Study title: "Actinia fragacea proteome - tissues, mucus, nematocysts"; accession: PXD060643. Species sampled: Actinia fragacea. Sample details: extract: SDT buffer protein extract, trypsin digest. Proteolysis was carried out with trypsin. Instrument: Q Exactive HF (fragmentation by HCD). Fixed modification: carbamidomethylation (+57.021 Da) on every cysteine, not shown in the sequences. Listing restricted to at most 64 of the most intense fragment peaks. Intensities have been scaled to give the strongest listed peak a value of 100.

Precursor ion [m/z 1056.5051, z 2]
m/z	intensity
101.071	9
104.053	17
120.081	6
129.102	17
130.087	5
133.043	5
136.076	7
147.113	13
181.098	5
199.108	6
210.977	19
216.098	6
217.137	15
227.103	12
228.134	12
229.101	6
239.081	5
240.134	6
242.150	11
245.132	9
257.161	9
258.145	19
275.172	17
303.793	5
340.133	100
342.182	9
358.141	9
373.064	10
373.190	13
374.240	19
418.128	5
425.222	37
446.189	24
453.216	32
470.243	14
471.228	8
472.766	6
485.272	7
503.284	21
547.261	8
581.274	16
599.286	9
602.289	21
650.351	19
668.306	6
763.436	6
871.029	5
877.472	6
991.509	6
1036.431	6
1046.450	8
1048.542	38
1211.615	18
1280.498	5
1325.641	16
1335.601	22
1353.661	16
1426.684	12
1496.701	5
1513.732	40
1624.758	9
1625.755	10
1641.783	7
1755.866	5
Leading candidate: EPMLQSTNYGNNLFEVQK (confident, 99%)
Chemical formula: C92H142N24O31S
Error: -1.8 ppm
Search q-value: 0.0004
From protein: Spectrin beta chain (LOC116290061, A0A6P8HCV3)
Protein positions: 1551-1568
Precursor neutral mass: 2110.996 Da
Assignments:
101.07 imm. Q
104.05 imm. M
120.08 imm. F
129.10 y1-H2O+
130.09 y1-NH3+
136.08 imm. Y
147.11 y1+
199.11 a2+
216.10 internal QS
217.14 internal ML-CO
227.10 b2+
228.13 internal NL
229.10 internal PM
242.15 internal LQ
245.13 internal ML
257.16 y2-H2O+
258.15 y2-NH3+
275.17 y2+
340.13 b3-H2O+
342.18 internal PML
358.14 b3+
373.19 internal MLQ
374.24 y3+
453.22 b4-H2O+
470.24 internal PMLQ
471.23 b4+
485.27 y4-H2O+
503.28 y4+
581.27 b5-H2O+
599.29 b5+
650.35 y5+
668.31 b6-H2O+
763.44 y6+
877.47 y7+
991.51 y8+
1046.45 b9-H2O+
1048.54 y9+
1211.62 y10+
1325.64 y11+
1426.68 y12+
1496.70 y13-NH3+
1513.73 y13+
1624.76 y14-NH3+
1625.76 y14-NH3+ isotope
1641.78 y14+